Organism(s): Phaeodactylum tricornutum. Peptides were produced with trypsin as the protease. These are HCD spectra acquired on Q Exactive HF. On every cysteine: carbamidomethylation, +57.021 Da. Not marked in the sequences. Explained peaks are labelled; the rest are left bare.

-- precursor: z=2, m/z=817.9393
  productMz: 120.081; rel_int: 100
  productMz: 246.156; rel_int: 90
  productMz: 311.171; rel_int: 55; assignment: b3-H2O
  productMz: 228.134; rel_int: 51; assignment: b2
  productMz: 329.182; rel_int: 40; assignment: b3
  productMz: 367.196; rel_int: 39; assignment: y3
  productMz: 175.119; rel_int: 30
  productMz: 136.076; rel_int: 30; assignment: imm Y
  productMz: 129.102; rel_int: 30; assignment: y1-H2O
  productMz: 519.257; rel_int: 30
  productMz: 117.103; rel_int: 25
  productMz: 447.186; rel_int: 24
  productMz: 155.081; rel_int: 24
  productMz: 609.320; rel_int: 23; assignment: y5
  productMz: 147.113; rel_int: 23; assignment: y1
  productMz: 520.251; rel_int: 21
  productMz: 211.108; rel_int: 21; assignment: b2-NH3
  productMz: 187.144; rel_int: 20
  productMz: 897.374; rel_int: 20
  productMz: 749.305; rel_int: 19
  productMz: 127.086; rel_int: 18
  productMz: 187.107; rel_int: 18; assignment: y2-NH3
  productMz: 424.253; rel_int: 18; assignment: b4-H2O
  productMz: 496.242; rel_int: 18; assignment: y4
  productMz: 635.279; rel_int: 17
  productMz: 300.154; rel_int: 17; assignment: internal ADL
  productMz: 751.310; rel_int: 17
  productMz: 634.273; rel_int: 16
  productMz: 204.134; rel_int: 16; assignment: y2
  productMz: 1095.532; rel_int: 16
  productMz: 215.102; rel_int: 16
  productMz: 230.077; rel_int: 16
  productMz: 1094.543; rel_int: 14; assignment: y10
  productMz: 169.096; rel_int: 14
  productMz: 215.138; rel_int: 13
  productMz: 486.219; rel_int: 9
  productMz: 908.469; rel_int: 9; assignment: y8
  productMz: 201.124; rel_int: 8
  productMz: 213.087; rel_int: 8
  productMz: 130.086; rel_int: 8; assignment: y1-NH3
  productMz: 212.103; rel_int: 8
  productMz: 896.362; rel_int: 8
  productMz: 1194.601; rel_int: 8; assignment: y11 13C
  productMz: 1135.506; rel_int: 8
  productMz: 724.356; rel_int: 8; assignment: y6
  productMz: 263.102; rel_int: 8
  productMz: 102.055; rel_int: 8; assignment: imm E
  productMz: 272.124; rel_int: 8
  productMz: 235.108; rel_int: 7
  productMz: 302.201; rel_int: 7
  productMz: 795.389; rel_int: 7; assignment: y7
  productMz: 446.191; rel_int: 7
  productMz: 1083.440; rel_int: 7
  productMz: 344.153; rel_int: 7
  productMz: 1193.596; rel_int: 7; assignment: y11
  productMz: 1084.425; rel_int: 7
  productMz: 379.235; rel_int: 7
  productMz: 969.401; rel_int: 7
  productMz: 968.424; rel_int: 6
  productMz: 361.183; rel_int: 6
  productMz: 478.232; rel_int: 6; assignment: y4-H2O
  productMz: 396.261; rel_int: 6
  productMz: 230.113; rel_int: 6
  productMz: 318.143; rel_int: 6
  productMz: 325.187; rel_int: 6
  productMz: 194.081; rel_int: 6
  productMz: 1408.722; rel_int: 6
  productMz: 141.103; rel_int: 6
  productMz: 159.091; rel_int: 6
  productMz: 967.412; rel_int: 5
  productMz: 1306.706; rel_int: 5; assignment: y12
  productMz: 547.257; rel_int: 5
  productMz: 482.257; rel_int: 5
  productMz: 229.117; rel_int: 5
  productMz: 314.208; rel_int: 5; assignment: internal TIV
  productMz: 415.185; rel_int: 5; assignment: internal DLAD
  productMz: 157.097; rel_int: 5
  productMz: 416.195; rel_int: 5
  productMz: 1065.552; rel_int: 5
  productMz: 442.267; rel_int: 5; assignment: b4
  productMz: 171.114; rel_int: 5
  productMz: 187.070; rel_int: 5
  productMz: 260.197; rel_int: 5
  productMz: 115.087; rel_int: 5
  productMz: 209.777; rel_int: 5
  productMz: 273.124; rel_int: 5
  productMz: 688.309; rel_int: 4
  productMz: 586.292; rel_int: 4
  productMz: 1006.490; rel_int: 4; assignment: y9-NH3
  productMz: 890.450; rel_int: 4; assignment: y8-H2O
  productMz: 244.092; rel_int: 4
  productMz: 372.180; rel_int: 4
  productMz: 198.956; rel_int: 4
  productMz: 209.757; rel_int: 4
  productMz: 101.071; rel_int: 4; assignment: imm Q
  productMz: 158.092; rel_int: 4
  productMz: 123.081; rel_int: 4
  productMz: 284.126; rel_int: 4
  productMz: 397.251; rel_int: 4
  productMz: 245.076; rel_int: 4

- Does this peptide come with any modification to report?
  No reportable modification.

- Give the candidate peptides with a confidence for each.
  1) VQTIVADLADLEYGK	0.99

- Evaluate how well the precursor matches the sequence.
  That is an error of +4.7 ppm, since the calculated m/z is 817.9354.

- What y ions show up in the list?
  y1, y2, y3, y4, y5, y6, y7, y8, y10, y11 and y12.

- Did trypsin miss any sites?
  No missed sites.